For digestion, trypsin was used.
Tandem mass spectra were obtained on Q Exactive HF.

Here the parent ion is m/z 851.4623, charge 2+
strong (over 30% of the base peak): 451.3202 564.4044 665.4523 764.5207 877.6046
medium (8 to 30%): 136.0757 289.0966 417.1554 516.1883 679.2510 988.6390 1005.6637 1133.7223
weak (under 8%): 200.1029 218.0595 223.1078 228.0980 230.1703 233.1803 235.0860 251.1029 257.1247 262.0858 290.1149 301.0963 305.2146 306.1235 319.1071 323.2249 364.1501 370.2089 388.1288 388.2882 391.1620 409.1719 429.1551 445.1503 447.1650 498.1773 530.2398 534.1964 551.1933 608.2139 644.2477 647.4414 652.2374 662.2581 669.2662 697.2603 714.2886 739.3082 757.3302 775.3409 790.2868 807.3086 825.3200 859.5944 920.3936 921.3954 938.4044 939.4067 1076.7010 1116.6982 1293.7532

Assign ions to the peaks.
y1: 451.3202
y2: 564.4044
y3: 665.4523
y4: 764.5207
y5: 877.6046
y6: 1005.6637
y7: 1076.7010
y8: 1133.7223
y9: 1293.7532
b2: 251.1029
b4: 409.1719
b7: 697.2603
b8: 825.3200
b9: 938.4044
y3-18: 647.4414
y5-18: 859.5944
y6-17: 988.6390
y8-17: 1116.6982
b3-18: 290.1149
b4-18: 391.1620
b5-18: 551.1933
b6-18: 608.2139
b7-18: 679.2510
b8-18: 807.3086
b9-18: 920.3936
a2: 223.1078
a7: 669.2662
AQ internal: 200.1029
C[Carbamidomethyl]G internal: 218.0595
GAQ internal: 257.1247
TC[Carbamidomethyl] internal: 262.0858
C[Carbamidomethyl]GA internal: 289.0966
GTC[Carbamidomethyl]-18 internal: 301.0963
GTC[Carbamidomethyl] internal: 319.1071
GAQL internal: 370.2089
C[Carbamidomethyl]GAQ internal: 417.1554
imm. Y: 136.0757
intact tag: 305.2146
b9 iso1: 939.4067

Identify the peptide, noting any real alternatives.
YSGTC[Carbamidomethyl]GAQLVTLK[TMTpro]
Probability correct: 0.99
Not ruled out: none found

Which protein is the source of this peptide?
Lysosome-associated membrane glycoprotein 1 (Lamp1, P14562), residues 256 to 268.

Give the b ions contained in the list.
b2, b4, b7, b8 and b9.

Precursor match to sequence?
The error is +0.5 ppm relative to the theoretical m/z of 851.4619.

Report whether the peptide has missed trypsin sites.
No site was missed.